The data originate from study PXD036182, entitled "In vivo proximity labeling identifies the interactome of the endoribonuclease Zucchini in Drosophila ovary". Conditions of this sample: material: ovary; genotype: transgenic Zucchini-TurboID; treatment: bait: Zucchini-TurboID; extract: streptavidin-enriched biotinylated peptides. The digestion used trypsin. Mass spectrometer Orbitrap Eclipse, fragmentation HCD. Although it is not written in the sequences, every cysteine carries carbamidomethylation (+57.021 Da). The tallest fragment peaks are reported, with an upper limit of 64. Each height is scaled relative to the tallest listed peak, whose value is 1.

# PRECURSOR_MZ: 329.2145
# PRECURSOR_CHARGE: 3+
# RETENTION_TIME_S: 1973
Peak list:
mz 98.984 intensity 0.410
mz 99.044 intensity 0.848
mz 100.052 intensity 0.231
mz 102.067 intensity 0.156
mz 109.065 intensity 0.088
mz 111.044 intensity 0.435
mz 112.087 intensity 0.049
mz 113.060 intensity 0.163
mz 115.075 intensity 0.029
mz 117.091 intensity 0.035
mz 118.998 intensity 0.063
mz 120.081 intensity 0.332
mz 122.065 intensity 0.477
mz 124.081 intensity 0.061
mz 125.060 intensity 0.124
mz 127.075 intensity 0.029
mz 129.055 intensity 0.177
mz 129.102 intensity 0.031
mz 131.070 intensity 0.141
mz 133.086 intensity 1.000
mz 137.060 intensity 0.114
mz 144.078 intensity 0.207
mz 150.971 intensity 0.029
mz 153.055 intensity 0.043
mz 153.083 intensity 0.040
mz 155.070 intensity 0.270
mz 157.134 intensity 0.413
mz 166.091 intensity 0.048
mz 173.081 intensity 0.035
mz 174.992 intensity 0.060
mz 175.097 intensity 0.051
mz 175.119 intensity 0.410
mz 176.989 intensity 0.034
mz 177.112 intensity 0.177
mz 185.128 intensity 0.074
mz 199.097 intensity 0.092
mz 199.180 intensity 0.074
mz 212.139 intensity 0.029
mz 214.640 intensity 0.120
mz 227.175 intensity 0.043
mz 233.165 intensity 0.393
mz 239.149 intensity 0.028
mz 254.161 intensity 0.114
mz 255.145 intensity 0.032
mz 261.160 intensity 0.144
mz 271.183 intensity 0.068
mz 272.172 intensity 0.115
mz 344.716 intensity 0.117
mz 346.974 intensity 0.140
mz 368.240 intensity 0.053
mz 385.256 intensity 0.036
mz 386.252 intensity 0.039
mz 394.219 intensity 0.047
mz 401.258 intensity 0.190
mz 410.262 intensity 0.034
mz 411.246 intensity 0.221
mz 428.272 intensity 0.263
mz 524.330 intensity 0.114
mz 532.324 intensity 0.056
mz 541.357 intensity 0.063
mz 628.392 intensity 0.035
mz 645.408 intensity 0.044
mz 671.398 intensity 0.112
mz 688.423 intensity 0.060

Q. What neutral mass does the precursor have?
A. 984.622 Da, obtained as 3 × (m/z − 1.00728).

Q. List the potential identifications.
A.
#1 ALLFIPRR, probability 0.98

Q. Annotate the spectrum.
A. 112.087 (immonium R-NH3); 120.081 (immonium F); 157.134 (a2); 175.119 (y1); 185.128 (b2); 214.640 (y3(2+)); 271.183 (y4(2+)); 344.716 (y5(2+)); 401.258 (y6(2+)); 410.262 (y3-H2O); 411.246 (y3-NH3); 428.272 (y3); 524.330 (y4-NH3); 541.357 (y4); 671.398 (y5-NH3); 688.423 (y5)

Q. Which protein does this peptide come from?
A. Heat shock protein 83 (Hsp83, P02828), residues 324 to 331.

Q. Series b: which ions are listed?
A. b2.

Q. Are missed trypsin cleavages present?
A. Cleavage did not occur after R7; the total is 1.